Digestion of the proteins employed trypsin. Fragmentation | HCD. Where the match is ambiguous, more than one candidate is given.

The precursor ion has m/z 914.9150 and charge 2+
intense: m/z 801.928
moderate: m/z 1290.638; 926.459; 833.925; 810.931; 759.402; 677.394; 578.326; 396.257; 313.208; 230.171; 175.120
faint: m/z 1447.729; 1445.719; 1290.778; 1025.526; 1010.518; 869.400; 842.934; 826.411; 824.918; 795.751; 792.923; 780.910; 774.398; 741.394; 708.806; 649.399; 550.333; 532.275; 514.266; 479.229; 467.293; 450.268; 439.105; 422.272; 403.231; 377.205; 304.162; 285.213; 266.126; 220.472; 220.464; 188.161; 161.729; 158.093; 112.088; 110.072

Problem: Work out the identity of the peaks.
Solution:
m/z 110.072: immonium H
m/z 112.088: immonium R-NH3
m/z 158.093: y1-NH3
m/z 175.120: y1
m/z 230.171: whole tag
m/z 304.162: y2
m/z 377.205: b1
m/z 403.231: y3
m/z 450.268: b2-CH4SO
m/z 479.229: b6-H3PO4^2
m/z 514.266: b2
m/z 532.275: y4
m/z 578.326: b3-CH4SO
m/z 677.394: b4-CH4SO
m/z 741.394: b4
m/z 774.398: y6

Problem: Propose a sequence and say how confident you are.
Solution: [TMT6plex]-M[Oxidation]HQVM[Oxidation]S[Phospho]IEEVER
Est. probability: 99%

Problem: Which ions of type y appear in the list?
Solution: y1, y2, y3, y4 and y6.